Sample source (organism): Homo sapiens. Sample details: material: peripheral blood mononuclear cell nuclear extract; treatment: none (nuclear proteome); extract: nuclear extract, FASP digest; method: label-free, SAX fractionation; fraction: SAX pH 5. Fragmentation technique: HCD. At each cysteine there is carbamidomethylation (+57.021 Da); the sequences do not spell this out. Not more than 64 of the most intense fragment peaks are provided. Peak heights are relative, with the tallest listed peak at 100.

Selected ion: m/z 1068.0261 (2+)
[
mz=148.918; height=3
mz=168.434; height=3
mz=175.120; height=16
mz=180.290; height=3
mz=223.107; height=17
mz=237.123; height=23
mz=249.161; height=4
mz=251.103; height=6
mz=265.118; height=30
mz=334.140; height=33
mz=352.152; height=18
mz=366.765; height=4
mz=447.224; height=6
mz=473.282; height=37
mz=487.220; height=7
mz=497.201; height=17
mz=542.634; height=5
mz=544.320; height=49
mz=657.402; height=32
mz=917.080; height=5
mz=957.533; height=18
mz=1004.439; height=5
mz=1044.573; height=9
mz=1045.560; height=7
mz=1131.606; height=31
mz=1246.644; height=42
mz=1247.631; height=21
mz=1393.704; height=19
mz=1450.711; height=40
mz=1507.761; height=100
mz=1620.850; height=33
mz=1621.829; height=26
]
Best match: TYSYLGGFDSSSNVLAGQLR 0.99
Formula: C94H143N25O32 | Precursor mass error: +2.1 ppm | Share of listed intensity explained: 86% | Backbone bonds with an ion: 14 of 19 | Protein's organism: Homo sapiens | Order not fixed by the main ion series: T1-Y2, S12-V14, G17-L19
Fragment annotation:
  1507.761 y(15)
  544.320 y(5)
  1246.644 y(12)
  1450.711 y(14)
  473.282 y(4)
  1620.850 y(16)
  334.140 b(3)-H2O
  657.402 y(6)
  1131.606 y(11)
  265.118 b(2)
  237.123 a(2)
  1393.704 y(13)
  352.152 b(3)
  957.533 y(9)
  223.107 internal YS-CO
  497.201 b(4)-H2O
  175.120 y(1)
  1044.573 y(10)
  251.103 internal YS
  1004.439 b(9)